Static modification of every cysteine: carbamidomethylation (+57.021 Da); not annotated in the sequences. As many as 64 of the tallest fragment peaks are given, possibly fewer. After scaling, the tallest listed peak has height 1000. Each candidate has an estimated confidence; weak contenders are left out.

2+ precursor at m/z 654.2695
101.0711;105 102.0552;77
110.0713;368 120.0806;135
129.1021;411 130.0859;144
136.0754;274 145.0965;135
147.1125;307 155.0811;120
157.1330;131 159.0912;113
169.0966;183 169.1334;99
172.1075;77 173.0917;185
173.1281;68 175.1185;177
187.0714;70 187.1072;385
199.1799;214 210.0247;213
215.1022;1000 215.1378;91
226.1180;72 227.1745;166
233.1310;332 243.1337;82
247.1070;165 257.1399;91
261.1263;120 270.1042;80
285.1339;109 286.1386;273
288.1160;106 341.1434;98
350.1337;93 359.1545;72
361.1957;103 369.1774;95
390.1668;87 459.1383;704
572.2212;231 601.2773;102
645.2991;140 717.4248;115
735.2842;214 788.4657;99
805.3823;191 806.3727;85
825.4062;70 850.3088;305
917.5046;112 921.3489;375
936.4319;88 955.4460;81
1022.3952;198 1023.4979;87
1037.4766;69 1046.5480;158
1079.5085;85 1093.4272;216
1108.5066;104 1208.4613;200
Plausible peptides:
  VDAEAS[Phospho]KS[Phospho]VNK	99%
Modifications: phosphorylation on S6 and phosphorylation on S8; Formula: C47H84N14O25P2; Monoisotopic mass: 1306.5207 Da; Precursor error: +2.8 ppm; Intensity explained: 29%; Backbone bonds with an ion: 4 of 10; From protein: PDZ domain-containing protein 8 (PDZD8, Q8NEN9); Location: 920-930; Organism: Homo sapiens; Neutral mass: 1306.524 Da
What each peak is: Imm-E 102.06; y1-H2O 129.10; y1-NH3 130.09; y1 147.11; a2 187.11; b2 215.10; b3 286.14; y8 1022.40; y9 1093.43; y10 1208.46

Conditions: Material from Homo sapiens was analysed. The instrument in this experiment was Q Exactive.